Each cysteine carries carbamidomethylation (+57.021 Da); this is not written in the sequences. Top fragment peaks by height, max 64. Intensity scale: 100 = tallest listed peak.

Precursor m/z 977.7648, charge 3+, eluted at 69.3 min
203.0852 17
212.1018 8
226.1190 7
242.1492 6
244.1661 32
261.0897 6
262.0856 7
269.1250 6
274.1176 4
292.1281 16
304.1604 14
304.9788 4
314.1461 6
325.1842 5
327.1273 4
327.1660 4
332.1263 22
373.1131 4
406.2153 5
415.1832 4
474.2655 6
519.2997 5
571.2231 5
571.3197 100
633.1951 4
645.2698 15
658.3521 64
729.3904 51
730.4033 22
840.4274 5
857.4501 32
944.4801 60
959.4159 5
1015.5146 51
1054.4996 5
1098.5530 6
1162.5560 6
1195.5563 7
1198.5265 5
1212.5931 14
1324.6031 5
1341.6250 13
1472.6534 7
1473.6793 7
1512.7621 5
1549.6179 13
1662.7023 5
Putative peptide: AMEAGGQTTFCLQMENM(+15.99)ASQASPGIER
How sure: favoured
Next best: AMEAGGQTTFCLQM(+15.99)ENMASQASPGIER [outside chance]
Too few site-determining ions to place the modification firmly.
Protein match: Alpha-2-macroglobulin (DPMN_107739, A0A9D4K7I7); Organism: Dreissena polymorpha
Interpreted peaks for the first candidate:
m/z 203.0852: b(2)
m/z 242.1492: int(LQ)
m/z 261.0897: int(ME)
m/z 262.0856: int(NM(+15.99))
m/z 304.1604: y(2)
m/z 314.1461: int(AGGQ)
m/z 332.1263: b(3)
m/z 474.2655: y(4)
m/z 571.3197: y(5)
m/z 645.2698: b(7)
m/z 658.3521: y(6)
m/z 729.3904: y(7)
m/z 840.4274: y(8)-NH3
m/z 857.4501: y(8)
m/z 944.4801: y(9)
m/z 1015.5146: y(10)
m/z 1098.5530: y(11)-CH4SO
m/z 1162.5560: y(11)
m/z 1212.5931: y(12)-CH4SO

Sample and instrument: The sample derives from Dreissena polymorpha. Hemolymph centrifuged into hemocytes (Tri-reagent extraction) and plasma (acetone precipitation); short SDS-PAGE migration, single band, trypsin digestion; nanoLC C18 90 min gradient, Q Exactive HF data-dependent Top20, spectral counting. Digestion of the proteins employed trypsin. For these measurements the instrument was Q Exactive HF.